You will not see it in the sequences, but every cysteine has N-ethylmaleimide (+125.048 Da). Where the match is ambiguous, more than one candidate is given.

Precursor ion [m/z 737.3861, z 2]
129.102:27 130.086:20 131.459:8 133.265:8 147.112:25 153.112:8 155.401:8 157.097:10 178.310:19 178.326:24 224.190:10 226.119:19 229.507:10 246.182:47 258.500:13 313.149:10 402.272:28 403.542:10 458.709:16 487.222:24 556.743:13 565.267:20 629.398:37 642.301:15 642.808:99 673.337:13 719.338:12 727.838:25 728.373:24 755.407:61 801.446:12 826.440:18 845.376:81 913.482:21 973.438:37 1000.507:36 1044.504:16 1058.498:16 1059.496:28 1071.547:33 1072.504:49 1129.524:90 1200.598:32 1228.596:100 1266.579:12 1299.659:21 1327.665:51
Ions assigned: y(1) +K 147.11 | y(2) +V 246.18 | y(4) +GV 402.27 | y(7) +AGV 629.40 | y(9) +GD 801.45 | b(4) 487.22 | b(8) 845.38 | b(9)^2+ +A 458.71 | b(10) +G 973.44 | b(11) +V 1072.50 | b(12) +G 1129.52 | b(12)^2+ 565.27 | b(13) +V 1228.60 | b(14) +V 1327.67 | y(1)-18 129.10 | y(1)-17 130.09 | a(11) 1044.50 | a(13) 1200.60 | a(14) 1299.66
Best hit: SRENSVGDAGVGVVK
Conf.: 99%
Modified residues: none | Cleavages seen: 9 of 14 | Observed mass: 1472.758 Da
Probable co-eluting peptide: GVSSAASSAPSPAVER, 2+, precursor 736.87. Ions: b(2) 157.10 | y(7) 755.41 | y(8) 826.44 | y(10) 1000.51 | y(11) 1071.55

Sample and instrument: The study's record names Yarrowia lipolytica and Rhodotorula toruloides. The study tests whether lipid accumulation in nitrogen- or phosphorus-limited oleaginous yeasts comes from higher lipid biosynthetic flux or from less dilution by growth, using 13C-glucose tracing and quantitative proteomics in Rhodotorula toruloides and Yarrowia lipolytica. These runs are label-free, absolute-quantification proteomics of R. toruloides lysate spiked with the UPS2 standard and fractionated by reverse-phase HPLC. Recorded for this sample: strain: IFO0880; material: cells; method: label-free data-dependent acquisition, Orbitrap Fusion Lumos. Protein digestion was performed with trypsin. Fragmentation mode: HCD.